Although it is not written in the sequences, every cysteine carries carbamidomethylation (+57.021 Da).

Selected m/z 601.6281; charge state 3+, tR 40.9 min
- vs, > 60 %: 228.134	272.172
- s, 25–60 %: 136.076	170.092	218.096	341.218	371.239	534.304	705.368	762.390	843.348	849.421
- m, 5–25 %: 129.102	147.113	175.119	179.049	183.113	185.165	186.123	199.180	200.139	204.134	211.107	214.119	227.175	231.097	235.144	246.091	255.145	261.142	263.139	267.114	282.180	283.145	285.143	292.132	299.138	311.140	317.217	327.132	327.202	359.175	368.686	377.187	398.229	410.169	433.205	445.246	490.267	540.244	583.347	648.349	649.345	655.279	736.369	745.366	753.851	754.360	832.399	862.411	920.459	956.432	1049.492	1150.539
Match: INVYYTEASGGNYVPR, probability 99%
Modifications: none
Chemical formula: C81H119N21O26
Theoretical neutral mass: 1801.8635 Da
Precursor error: -0.6 ppm
Bonds covered: 14 of 15
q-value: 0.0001
Organism: Psylliodes chrysocephalus
Residues the ladder does not order: I1-N2
Ions assigned: imm(Y) = 136.076, y1 = 175.119, y3++ = 186.123, a2 = 200.139, b2-NH3 = 211.107, NV internal = 214.119, b2 = 228.134, TE internal = 231.097, VY-CO internal = 235.144, y2-NH3 = 255.145, VY internal = 263.139, y2 = 272.172, YY-CO internal = 299.138, YY internal = 327.132, b3 = 327.202, y3 = 371.239, b4 = 490.267, y4 = 534.304, NVYY internal = 540.244, y5 = 648.349, y6 = 705.368, b6-H2O = 736.369, y7-NH3 = 745.366, y7 = 762.390, y8-NH3 = 832.399, y8 = 849.421, y9 = 920.459, y10 = 1049.492, y11 = 1150.539

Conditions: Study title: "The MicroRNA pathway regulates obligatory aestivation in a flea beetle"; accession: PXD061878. The specimen is from Psylliodes chrysocephalus. Conditions of this sample: material: whole body, adult females (pool of 4). Digestion of the proteins employed trypsin. Data were collected with HCD fragmentation on Q Exactive.